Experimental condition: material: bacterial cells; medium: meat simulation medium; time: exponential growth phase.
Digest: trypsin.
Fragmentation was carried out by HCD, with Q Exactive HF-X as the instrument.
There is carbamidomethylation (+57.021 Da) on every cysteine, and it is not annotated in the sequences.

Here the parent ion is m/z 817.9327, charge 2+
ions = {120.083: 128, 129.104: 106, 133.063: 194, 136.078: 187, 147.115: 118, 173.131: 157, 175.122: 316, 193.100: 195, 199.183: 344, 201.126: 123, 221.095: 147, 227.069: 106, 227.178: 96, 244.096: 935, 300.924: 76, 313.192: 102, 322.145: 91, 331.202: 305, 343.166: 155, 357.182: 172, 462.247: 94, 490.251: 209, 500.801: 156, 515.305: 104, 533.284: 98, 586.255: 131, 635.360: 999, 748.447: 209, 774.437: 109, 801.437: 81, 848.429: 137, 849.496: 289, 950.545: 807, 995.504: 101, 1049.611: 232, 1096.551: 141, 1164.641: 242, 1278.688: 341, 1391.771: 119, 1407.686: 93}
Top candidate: DQLNDVTTLPYSIR 99%
Modifications: none
Formula: C71H115N19O25
Cleavages seen: 9 of 13
Neutral mass: 1633.851 Da
Order not fixed by the main ion series: D1-Q2, P10-I13
Interpreted peaks: 175.122 (y1) | 635.360 (y5) | 748.447 (y6) | 849.496 (y7) | 950.545 (y8) | 1049.611 (y9) | 1164.641 (y10) | 1278.688 (y11) | 1391.771 (y12) | 244.096 (b2) | 357.182 (b3) | 586.255 (b5) | 227.069 (b2-NH3) | 173.131 (int. VT-CO) | 201.126 (int. VT) | 343.166 (int. LND) | 136.078 (immonium Y)
Likely co-fragmented peptide: IIDGNNDLFVAMPSK/2 at m/z 817.42, with 147.115 (y1) | 227.178 (b2) | 331.202 (y3) | 462.247 (y4) | 533.284 (y5) | 1407.686 (y13)